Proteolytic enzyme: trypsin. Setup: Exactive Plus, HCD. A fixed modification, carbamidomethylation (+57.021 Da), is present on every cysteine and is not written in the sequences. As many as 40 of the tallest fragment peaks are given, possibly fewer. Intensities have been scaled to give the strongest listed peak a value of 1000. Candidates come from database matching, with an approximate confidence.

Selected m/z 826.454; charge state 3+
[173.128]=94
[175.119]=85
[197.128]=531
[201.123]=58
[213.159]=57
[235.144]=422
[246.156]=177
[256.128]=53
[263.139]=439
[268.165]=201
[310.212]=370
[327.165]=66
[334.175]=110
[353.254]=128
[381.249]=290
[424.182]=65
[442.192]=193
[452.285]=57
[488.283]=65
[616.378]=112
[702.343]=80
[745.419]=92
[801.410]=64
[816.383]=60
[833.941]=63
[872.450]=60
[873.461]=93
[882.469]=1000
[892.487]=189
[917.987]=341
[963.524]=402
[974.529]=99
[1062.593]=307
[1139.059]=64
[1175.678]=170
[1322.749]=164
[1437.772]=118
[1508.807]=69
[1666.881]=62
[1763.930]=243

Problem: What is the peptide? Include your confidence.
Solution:
1) VYAPVIAPGTADFLVAFEKLEAR [99%]

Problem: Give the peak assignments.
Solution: 175.12 y1 | 197.13 int. PV | 213.16 int. VI | 235.14 a2 | 246.16 y2 | 256.13 int. PGT | 263.14 b2 | 268.17 int. APV | 310.21 int. PVI | 327.17 int. APGT | 334.18 b3 | 381.25 int. APVI | 442.19 int. PGTAD | 488.28 y4 | 616.38 y5 | 745.42 y6 | 833.94 y15²⁺ | 873.46 y16-H2O²⁺ | 882.47 y16²⁺ | 892.49 y7 | 917.99 y17²⁺ | 963.52 y8 | 974.53 y18²⁺ | 1062.59 y9 | 1175.68 y10 | 1322.75 y11 | 1437.77 y12 | 1508.81 y13 | 1666.88 y15 | 1763.93 y16

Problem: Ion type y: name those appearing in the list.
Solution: y1, y2, y4, y5, y6, y7, y8, y9, y10, y11, y12, y13, y15, y16, y17 and y18.

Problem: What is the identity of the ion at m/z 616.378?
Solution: m/z 616.378 is y5: the last 5 residues (KLEAR), charge 1+.

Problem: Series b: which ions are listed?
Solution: b2 and b3.

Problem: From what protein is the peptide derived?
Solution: Pyruvate ferredoxin/flavodoxin oxidoreductase (Moth_2276, Q2RG76), residues 61 to 83 (other genes whose proteins hold it: 1).